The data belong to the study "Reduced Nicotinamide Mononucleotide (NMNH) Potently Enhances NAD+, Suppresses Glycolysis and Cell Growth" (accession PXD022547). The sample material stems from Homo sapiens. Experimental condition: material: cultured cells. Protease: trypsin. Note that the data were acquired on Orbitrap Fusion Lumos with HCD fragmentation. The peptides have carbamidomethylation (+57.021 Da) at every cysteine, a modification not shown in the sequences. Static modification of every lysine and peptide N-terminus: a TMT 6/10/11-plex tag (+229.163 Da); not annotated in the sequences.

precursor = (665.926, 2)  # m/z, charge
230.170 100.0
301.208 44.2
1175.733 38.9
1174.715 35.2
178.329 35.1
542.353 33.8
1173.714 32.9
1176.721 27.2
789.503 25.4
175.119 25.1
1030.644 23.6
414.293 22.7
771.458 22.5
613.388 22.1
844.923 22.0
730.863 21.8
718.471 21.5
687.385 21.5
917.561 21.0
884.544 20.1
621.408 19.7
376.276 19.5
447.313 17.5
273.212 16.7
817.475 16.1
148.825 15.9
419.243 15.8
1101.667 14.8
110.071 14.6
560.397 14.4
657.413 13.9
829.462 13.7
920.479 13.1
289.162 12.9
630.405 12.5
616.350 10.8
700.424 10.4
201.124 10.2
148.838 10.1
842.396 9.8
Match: ALQASALKA (prob. 99%)
Mods: only the fixed ones | Chemical formula: C54[13C]8H109N13[15N]2O16 | Calculated monoisotopic mass: 1329.8386 Da | Matched intensity: 50% | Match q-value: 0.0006 | Organism: Homo sapiens | Peptide ends: one end was not made by the enzyme
Assignments:
cleaved tag: 230.170
a1: 273.212
b1: 301.208
b2: 414.293
y2: 447.313
b3: 542.353
y3: 560.397
b4: 613.388
b8²⁺: 621.408
precursor-NH3²⁺: 657.413
b5: 700.424
y5: 718.471
b6: 771.458
y6: 789.503
b7: 884.544
y7: 917.561
y8: 1030.644